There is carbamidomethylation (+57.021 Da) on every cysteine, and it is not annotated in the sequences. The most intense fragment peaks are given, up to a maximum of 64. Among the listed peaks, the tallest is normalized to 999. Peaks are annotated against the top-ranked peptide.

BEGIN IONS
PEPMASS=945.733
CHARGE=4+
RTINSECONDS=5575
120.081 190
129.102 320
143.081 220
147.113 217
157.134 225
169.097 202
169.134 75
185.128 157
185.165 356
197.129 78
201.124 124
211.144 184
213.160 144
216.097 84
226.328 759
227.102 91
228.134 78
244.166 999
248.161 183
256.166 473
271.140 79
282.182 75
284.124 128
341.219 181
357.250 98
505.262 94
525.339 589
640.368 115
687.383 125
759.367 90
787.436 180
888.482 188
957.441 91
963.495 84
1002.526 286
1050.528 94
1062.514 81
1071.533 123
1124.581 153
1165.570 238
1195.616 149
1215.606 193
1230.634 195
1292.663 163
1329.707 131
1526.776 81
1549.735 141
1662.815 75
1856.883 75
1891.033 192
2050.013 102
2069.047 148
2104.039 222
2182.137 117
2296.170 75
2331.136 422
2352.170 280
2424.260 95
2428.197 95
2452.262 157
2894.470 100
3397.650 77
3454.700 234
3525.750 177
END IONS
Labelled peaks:
mz,ion
147.113,y1
248.161,y2
505.262,y5
957.441,y8
1549.735,y13
1662.815,y14
2104.039,y19
1165.570,y21 2+
143.081,b2
256.166,b3
129.102,y1-H2O
120.081,F immonium
Peptide: AALAGGTTMIIDHVVPEPGSSLLTSFEKWHEAADTK, probable, 90%
Modifications: none | Monoisotopic mass: 3778.8876 Da | Explained intensity: 21% | Cleavages seen: 10 of 35 | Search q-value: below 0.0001 | From protein: Dihydropyrimidinase-related protein 1 (Crmp1, Q62950) | Species: Rattus norvegicus | Neutral mass: 3778.903 Da | Order taken from the database: A4-V15, P16-E17, P18-L22, T24-K28, W29-E31, A32-D34
Likely interfering peptide: LVQFQAPHLEEPHVGLESGIGGGVVDLNTFDPALPK, charge 4, m/z 946.00; its peaks: b2 213.160, y2 244.166, b3 341.219, y3 357.250, y5 525.339, y6 640.368, b6 687.383, y7 787.436, y8 888.482, y9 1002.526, y11 1230.634, b11 1292.663, y12 1329.707, b13 1526.776, b19 2069.047, b20 2182.137, b22 2296.170, b24 2452.262

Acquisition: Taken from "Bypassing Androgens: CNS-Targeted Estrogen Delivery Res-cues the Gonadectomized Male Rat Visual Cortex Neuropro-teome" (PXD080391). The sample material stems from Rattus norvegicus. Sample conditions: strain: Brown Norway; material: visual cortex; treatment: orchiectomy. Proteins were subjected to digestion with trypsin. The data come from Orbitrap Exploris 480.